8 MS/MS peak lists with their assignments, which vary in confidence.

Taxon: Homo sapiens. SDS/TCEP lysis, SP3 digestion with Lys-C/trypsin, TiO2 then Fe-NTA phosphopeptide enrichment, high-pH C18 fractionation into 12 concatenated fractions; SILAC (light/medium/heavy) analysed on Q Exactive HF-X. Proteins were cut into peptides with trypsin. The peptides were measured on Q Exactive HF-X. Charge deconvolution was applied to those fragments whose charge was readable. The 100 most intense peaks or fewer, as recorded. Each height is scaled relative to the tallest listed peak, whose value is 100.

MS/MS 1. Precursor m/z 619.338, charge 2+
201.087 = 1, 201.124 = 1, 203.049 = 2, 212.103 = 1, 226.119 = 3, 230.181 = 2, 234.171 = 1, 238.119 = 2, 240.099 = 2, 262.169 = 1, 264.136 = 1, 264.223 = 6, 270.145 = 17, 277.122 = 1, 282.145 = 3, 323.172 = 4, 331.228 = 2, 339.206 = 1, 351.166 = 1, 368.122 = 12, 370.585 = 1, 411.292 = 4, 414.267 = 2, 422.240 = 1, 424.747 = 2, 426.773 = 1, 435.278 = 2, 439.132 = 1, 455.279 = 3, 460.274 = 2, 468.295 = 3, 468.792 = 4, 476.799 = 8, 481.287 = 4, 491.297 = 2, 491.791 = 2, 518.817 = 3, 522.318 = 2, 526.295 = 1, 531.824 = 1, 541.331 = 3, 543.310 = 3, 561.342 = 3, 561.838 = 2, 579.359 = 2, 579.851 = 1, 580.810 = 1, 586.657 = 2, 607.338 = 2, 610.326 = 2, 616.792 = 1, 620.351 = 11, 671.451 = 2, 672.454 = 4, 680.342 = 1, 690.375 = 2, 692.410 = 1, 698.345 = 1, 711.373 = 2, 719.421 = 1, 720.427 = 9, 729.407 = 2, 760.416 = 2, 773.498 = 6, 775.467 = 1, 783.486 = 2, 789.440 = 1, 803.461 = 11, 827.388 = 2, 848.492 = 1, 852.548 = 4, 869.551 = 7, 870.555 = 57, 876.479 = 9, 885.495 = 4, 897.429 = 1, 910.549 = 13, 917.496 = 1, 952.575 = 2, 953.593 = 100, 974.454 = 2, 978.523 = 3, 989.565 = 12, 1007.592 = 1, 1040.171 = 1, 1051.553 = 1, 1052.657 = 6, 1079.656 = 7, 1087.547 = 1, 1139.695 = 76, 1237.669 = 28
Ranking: {"SVT[+79.9663]PTK[+4.0251]EFLK[+4.0251]": "98%"}
Fragment assignments: 262.169 = int. K[+4.0251]E, 264.223 = y2, 270.145 = b3-H3PO4, 331.228 = int. PTK[+4.0251], 368.122 = b3, 411.292 = y3, 426.773 = y7-H2O 2+, 460.274 = int. PTK[+4.0251]E, 522.318 = y4-H2O, 526.295 = y8 2+, 607.338 = int. PTK[+4.0251]EF, 610.326 = parent-H2O 2+, 672.454 = y5, 680.342 = b6-H2O, 698.345 = b6, 720.427 = int. PTK[+4.0251]EFL, 729.407 = b7-H3PO4, 773.498 = y6, 827.388 = b7, 852.548 = y7-H2O, 870.555 = y7, 876.479 = b8-H3PO4, 953.593 = y8-H3PO4, 974.454 = b8, 989.565 = b9-H3PO4, 1052.657 = y9-H3PO4, 1087.547 = b9, 1237.669 = parent

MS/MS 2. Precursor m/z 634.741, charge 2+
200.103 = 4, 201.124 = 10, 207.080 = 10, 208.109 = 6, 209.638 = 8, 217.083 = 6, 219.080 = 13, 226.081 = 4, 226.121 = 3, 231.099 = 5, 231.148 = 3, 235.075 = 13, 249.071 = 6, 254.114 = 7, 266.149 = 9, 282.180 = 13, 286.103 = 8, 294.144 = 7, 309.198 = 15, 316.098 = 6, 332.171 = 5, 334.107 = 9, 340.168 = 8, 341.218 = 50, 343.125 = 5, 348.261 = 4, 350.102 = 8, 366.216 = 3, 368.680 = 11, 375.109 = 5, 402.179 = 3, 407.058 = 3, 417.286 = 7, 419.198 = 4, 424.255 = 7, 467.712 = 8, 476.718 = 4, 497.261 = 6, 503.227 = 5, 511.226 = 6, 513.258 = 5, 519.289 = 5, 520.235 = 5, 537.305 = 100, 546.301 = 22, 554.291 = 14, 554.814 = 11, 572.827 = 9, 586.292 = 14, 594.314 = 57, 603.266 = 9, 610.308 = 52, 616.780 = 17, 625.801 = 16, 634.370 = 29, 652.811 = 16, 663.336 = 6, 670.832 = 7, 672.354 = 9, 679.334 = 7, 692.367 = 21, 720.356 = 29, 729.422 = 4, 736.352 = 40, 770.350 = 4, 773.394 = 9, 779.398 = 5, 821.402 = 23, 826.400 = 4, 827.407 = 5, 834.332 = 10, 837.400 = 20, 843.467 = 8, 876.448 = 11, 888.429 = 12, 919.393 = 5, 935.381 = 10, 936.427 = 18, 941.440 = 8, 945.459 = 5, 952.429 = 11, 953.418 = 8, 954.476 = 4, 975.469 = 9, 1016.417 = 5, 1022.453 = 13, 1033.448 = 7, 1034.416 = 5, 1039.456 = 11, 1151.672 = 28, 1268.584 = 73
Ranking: {"MSDTGS[+79.9663]PGM[+15.9949]QR[+6.0201]": "95%"}
Fragment assignments: 219.080 = b2, 309.198 = y2, 316.098 = b3-H2O, 334.107 = b3, 340.168 = y6-H3PO4 2+, 368.680 = y7-H3PO4 2+, 419.198 = y8-H3PO4 2+, 476.718 = y9-H3PO4 2+, 513.258 = y4, 520.235 = y10-H3PO4 2+, 610.308 = y5, 679.334 = y6-H3PO4, 736.352 = y7-H3PO4, 834.332 = y7, 837.400 = y8-H3PO4, 935.381 = y8, 952.429 = y9-H3PO4, 1039.456 = y10-H3PO4

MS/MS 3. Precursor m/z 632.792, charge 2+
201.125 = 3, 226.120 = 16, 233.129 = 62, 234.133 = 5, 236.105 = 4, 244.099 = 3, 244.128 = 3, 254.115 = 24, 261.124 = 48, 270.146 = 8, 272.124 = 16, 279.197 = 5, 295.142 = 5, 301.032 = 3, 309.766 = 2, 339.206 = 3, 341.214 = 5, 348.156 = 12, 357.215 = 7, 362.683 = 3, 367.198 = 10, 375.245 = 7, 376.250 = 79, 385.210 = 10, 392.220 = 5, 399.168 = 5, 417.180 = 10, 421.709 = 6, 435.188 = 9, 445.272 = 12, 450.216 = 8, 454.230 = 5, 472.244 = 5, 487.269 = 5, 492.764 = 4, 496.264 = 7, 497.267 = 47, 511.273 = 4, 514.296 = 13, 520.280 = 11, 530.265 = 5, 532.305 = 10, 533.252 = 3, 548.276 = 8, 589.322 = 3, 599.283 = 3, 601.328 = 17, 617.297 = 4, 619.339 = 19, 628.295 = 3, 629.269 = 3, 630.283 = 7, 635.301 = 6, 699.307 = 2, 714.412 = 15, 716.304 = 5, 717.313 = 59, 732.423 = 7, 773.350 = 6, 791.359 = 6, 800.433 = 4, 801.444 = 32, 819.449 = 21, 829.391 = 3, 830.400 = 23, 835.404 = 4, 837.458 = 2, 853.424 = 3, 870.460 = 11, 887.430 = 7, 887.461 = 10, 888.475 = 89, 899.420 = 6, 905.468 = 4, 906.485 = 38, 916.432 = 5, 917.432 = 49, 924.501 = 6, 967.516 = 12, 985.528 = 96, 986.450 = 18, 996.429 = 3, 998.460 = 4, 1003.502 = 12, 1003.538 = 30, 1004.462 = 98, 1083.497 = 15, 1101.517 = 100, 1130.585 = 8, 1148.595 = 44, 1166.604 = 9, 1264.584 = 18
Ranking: {"YPSSISSS[+79.9663]PQK[+4.0251]": "90%", "YPSSISS[+79.9663]SPQK[+4.0251]": "5%"}
Fragment assignments for the leading candidate: 201.125 = int. SI, 226.120 = int. PQ, 233.129 = a2, 234.133 = a2 isotope, 254.115 = int. PSS-H2O, 261.124 = b2, 272.124 = int. PSS, 279.197 = y2, 348.156 = b3, 376.250 = y3, 385.210 = int. PSSI, 417.180 = b4-H2O, 435.188 = b4, 445.272 = y4-H3PO4, 450.216 = y8-H2O 2+, 472.244 = int. PSSIS, 520.280 = a5, 530.265 = b5-H2O, 532.305 = y5-H3PO4, 548.276 = b5, 617.297 = b6-H2O, 619.339 = y6-H3PO4, 630.283 = y5, 635.301 = b6, 699.307 = y6-H2O, 717.313 = y6, 732.423 = y7-H3PO4, 791.359 = b8-H3PO4, 819.449 = y8-H3PO4, 830.400 = y7, 899.420 = y8-H2O, 906.485 = y9-H3PO4, 917.432 = y8, 986.450 = y9-H2O, 1003.538 = y10-H3PO4, 1004.462 = y9, 1083.497 = y10-H2O, 1101.517 = y10, 1264.584 = parent

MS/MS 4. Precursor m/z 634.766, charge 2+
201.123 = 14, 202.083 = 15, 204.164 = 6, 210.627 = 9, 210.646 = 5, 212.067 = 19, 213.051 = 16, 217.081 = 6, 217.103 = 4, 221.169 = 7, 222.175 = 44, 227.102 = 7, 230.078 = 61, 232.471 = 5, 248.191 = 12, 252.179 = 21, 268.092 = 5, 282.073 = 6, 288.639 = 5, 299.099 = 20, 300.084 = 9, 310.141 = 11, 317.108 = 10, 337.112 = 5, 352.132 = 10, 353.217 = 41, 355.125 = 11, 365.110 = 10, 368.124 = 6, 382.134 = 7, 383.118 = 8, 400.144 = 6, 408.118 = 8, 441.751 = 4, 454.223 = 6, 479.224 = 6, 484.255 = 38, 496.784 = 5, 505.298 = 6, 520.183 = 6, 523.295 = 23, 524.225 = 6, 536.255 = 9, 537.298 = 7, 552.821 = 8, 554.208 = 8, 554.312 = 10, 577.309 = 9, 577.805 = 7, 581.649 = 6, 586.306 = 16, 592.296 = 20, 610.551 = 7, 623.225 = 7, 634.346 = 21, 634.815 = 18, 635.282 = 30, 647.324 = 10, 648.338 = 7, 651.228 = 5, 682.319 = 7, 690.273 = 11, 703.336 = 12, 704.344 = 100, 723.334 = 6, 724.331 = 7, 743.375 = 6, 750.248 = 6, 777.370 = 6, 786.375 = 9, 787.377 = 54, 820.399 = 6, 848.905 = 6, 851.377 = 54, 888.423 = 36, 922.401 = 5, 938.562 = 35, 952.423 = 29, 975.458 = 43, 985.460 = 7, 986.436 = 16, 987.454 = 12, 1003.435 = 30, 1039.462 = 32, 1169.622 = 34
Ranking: {"DNSTM[+15.9949]GYMMAK[+4.0251]": "99%"}
Fragment assignments: 202.083 = a2, 204.164 = y2-H2O, 212.067 = b2-H2O, 213.051 = b2-NH3, 222.175 = y2, 230.078 = b2, 299.099 = b3-H2O, 300.084 = b3-NH3, 317.108 = b3, 352.132 = int. GYM, 353.217 = y3, 400.144 = b4-H2O, 484.255 = y4, 647.324 = y5, 704.344 = y6, 787.377 = y7-CH4SO, 851.377 = y7, 888.423 = y8-CH4SO, 952.423 = y8, 975.458 = y9-CH4SO, 1039.462 = y9

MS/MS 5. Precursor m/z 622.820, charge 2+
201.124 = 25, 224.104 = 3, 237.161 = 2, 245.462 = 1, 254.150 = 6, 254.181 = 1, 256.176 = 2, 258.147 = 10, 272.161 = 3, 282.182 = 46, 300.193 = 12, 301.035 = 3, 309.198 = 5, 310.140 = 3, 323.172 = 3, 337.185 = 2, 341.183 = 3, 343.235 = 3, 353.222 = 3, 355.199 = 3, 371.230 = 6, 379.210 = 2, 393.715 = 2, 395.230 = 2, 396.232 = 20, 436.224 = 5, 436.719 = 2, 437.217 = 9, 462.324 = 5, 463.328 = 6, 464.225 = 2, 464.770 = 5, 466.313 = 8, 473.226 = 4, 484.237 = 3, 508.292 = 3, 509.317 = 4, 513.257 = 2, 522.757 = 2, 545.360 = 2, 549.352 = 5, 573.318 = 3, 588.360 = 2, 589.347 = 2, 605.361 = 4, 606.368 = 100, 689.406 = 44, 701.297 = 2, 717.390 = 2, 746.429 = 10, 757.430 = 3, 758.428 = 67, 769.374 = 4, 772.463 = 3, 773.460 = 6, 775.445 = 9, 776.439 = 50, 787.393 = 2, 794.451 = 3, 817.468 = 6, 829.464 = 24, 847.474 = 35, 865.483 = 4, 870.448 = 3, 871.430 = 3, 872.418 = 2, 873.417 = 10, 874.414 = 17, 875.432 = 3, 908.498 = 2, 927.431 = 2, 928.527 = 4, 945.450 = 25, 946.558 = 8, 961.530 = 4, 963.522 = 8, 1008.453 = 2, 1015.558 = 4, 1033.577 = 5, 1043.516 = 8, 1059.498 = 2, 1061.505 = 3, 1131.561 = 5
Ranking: {"LSVAST[+79.9663]PISQR[+6.0201]": "99%"}
Fragment assignments: 201.124 = b2, 258.147 = int. SVA, 282.182 = b3-H2O, 300.193 = b3, 309.198 = y2, 343.235 = a4, 353.222 = b4-H2O, 371.230 = b4, 379.210 = y3-NH3, 396.232 = y3, 464.225 = y8-H2O 2+, 473.226 = y8 2+, 509.317 = y4, 522.757 = y9 2+, 588.360 = y5-H2O, 589.347 = y5-NH3, 606.368 = y5, 689.406 = y6-H3PO4, 769.374 = y6-H2O, 776.439 = y7-H3PO4, 787.393 = y6, 847.474 = y8-H3PO4, 874.414 = y7, 927.431 = y8-H2O, 945.450 = y8, 1033.577 = y10-H3PO4, 1131.561 = y10

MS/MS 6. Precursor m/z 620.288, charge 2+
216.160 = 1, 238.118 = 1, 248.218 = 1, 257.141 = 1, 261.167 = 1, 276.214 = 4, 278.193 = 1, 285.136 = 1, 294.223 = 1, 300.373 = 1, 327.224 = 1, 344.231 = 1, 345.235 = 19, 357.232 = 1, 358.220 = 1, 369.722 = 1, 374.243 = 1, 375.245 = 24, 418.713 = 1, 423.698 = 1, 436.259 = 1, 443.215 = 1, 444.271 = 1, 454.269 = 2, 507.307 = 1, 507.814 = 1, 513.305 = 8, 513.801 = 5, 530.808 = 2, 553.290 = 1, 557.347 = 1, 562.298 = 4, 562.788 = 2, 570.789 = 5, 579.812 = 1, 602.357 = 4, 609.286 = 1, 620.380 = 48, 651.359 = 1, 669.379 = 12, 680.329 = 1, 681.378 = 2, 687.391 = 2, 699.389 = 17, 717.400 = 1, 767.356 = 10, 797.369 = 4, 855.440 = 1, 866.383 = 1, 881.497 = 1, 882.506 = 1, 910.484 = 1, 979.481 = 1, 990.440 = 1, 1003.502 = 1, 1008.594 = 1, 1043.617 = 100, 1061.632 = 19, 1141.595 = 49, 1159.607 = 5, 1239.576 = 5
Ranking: {"R[+6.0201]LS[+79.9663]PSAS[+79.9663]PPR[+6.0201]": "75%", "R[+6.0201]LS[+79.9663]PS[+79.9663]ASPPR[+6.0201]": "10%", "other": "15%"}
Fragment assignments for the leading candidate: 248.218 = a2, 261.167 = y2-NH3, 276.214 = b2, 278.193 = y2, 345.235 = b3-H3PO4, 357.232 = y3-H2O, 358.220 = y3-NH3, 375.245 = y3, 443.215 = b3, 444.271 = y4-H3PO4, 609.286 = b5-H2O, 680.329 = b6-H2O, 699.389 = y7-H3PO4, 767.356 = b7-H3PO4, 797.369 = y7, 866.383 = y8-H3PO4, 979.481 = y9-H3PO4, 1239.576 = parent

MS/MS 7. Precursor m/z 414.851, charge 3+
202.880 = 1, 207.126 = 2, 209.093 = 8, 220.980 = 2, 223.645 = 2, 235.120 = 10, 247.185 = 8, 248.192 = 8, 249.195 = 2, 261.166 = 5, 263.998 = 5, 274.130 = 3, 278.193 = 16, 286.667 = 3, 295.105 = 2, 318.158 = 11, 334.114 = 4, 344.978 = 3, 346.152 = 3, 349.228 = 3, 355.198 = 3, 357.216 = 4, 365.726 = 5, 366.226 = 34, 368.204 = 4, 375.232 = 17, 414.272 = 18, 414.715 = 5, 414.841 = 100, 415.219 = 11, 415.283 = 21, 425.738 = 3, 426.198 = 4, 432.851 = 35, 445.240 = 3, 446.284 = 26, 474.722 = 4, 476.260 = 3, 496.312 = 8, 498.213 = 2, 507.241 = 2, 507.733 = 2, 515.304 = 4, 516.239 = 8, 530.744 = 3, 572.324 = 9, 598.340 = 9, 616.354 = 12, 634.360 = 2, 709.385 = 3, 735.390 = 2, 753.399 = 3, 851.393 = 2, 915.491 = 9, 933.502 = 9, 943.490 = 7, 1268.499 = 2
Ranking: {"IT[+79.9663]PHTS[+79.9663]PAPR[+6.0201]": "95%"}
Fragment assignments: 223.645 = y4 2+, 261.166 = y2-NH3, 278.193 = y2, 295.105 = b2, 349.228 = y3, 425.738 = y8-H3PO4 2+, 426.198 = y7 2+, 446.284 = y4, 474.722 = y8 2+, 515.304 = y5-H3PO4, 516.239 = y9-H3PO4 2+, 616.354 = y6-H3PO4, 753.399 = y7-H3PO4, 851.393 = y7

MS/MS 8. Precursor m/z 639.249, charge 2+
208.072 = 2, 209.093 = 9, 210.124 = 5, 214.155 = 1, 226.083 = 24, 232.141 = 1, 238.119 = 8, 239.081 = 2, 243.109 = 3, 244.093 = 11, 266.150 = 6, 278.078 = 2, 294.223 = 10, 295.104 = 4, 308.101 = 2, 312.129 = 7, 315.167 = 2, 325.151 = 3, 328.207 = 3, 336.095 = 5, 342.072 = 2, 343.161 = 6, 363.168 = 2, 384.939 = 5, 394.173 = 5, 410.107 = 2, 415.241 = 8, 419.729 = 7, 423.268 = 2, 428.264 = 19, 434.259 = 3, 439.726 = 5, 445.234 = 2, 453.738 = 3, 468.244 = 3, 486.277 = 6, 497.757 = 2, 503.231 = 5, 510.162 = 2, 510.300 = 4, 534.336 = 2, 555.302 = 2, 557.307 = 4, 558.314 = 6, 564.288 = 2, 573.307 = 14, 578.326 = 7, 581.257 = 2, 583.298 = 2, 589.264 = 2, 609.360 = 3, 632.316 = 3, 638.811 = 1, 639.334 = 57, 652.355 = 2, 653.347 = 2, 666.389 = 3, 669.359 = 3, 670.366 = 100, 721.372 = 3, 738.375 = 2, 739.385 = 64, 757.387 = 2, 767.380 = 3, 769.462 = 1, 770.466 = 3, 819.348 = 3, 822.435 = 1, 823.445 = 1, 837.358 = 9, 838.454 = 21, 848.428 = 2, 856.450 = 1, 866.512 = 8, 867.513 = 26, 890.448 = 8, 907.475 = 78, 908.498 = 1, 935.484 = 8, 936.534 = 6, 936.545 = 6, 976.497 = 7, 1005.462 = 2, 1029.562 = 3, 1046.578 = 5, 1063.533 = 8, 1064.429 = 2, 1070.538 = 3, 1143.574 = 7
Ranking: {"SSS[+79.9663]VS[+79.9663]PSASFR[+6.0201]": "60%", "SS[+79.9663]SVS[+79.9663]PSASFR[+6.0201]": "20%", "S[+79.9663]SSVS[+79.9663]PSASFR[+6.0201]": "15%"}
Fragment assignments for the leading candidate: 244.093 = b3-H3PO4, 328.207 = y2, 342.072 = b3, 343.161 = b4-H3PO4, 415.241 = y3, 419.729 = y8-H3PO4 2+, 486.277 = y4, 503.231 = y9-H3PO4 2+, 510.162 = b5-H3PO4, 555.302 = y5-H2O, 573.307 = y5, 652.355 = y6-H2O, 653.347 = y6-NH3, 670.366 = y6, 739.385 = y7-H3PO4, 819.348 = y7-H2O, 837.358 = y7, 838.454 = y8-H3PO4, 1005.462 = y9-H3PO4